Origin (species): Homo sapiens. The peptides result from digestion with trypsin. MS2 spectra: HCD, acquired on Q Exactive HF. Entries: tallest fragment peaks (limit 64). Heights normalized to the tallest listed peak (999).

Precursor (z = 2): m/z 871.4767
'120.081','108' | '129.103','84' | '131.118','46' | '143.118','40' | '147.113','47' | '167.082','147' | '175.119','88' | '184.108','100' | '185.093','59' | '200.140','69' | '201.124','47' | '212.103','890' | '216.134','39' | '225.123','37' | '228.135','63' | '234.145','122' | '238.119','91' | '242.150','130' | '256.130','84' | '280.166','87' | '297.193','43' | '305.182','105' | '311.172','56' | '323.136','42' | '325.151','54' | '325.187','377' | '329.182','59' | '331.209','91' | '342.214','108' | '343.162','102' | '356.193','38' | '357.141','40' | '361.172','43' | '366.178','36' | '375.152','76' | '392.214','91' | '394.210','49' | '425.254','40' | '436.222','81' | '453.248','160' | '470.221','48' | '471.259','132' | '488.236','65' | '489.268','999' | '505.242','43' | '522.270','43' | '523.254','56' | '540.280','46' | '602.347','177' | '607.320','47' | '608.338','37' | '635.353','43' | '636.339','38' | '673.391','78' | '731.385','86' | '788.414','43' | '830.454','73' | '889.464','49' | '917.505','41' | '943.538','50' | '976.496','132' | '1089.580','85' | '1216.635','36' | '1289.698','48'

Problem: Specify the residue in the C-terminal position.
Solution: K = lysine.

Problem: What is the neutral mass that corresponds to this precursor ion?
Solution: Subtract 1.00728 from the m/z and multiply the result by 2: 1740.939 Da.

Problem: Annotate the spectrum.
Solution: 147.113 = y1 +K, 234.145 = y2 +S, 305.182 = y3 +A, 392.214 = y4 +S, 489.268 = y5 +P, 602.347 = y6 +L, 673.391 = y7 +A, 788.414 = y8 +D, 889.464 = y9 +T, 976.496 = y10 +S, 1089.580 = y11 +L, 1289.698 = y13 +SL, 212.103 = b2 +PN, 325.187 = b3 +L, 453.248 = b4 +Q, 540.280 = b5 +S, 129.103 = y1-H2O, 216.134 = y2-H2O, 471.259 = y5-H2O, 436.222 = b4-NH3, 522.270 = b5-H2O, 523.254 = b5-NH3, 635.353 = b6-H2O, 636.339 = b6-NH3, 184.108 = a2, 297.193 = a3, 425.254 = a4, 167.082 = internal PS-H2O, 185.093 = internal PS, 200.140 = internal NL-CO, 201.124 = internal SL, 228.135 = internal NL, 238.119 = internal PSA-H2O, 242.150 = internal LQ, 256.130 = internal PSA, 311.172 = internal LQS-H2O, 329.182 = internal LQS, 343.162 = internal PSAS, 356.193 = internal NLQ, 375.152 = internal STDA

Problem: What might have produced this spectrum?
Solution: PNLQSLLSTDALPSASK
How sure: secure, 99%

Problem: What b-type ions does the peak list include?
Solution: b2, b3, b4 and b5.

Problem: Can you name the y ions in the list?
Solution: y1, y2, y3, y4, y5, y6, y7, y8, y9, y10, y11 and y13.

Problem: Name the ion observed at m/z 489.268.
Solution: For m/z 489.268, the assignment is y5: the last 5 residues (PSASK), charge 1+.

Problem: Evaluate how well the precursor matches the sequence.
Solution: theoretical_mz=871.4702; error=+7.5 ppm.